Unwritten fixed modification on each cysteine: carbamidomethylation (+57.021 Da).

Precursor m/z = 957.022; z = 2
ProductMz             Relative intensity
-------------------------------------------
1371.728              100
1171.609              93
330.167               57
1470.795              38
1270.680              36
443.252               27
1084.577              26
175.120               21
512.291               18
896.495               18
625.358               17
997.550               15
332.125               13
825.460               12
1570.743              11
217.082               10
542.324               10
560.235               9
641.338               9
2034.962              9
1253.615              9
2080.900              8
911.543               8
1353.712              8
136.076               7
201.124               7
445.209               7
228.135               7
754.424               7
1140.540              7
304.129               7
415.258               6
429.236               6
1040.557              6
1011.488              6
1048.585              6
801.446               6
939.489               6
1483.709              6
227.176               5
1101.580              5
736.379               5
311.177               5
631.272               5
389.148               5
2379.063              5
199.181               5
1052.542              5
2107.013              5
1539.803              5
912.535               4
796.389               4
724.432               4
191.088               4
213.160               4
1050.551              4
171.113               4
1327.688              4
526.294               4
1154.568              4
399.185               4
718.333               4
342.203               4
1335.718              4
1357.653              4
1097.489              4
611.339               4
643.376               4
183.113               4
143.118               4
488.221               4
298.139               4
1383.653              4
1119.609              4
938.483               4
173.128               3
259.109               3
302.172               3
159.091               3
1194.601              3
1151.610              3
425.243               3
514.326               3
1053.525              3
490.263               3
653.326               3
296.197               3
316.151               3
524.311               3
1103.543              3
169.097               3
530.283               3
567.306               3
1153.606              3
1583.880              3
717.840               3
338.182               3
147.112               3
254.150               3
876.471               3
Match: TDLLVTVSSTAALESLHR
Assignment confidence: secure, 99%
Molecular formula: C82H141N23O29
Interpreted peaks: int(VT-CO) at 173.128; y(1) at 175.120; int(VT-H2O) at 183.113; int(LL-CO) at 199.181; int(VT) at 201.124; int(LV) at 213.160; b(2) at 217.082; int(LL) at 227.176; a(3) at 302.172; b(3) at 330.167; int(SLH) at 338.182; int(DLL) at 342.203; a(4) at 415.258; b(4)-H2O at 425.243; b(4) at 443.252; y(4) at 512.291; a(5) at 514.326; b(5)-H2O at 524.311; b(5) at 542.324; b(6)-H2O at 625.358; y(5) at 641.338; b(7)-H2O at 724.432; y(6) at 754.424; y(7) at 825.460; y(8) at 896.495; y(9) at 997.550; y(10) at 1084.577; y(11)-H2O at 1153.606; y(11) at 1171.609; y(12) at 1270.680; y(13)-H2O at 1353.712; y(13) at 1371.728; y(14) at 1470.795; y(15) at 1583.880

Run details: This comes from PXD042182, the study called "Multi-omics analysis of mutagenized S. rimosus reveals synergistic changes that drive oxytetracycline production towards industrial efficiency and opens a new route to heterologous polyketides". The sample under study is from Streptomyces rimosus subsp. rimosus. The sample: material: cells. Digestion of the proteins employed trypsin. Instrument = Q Exactive HF. Processing: isotope clusters collapsed and converted to charge 1; other peaks left as measured.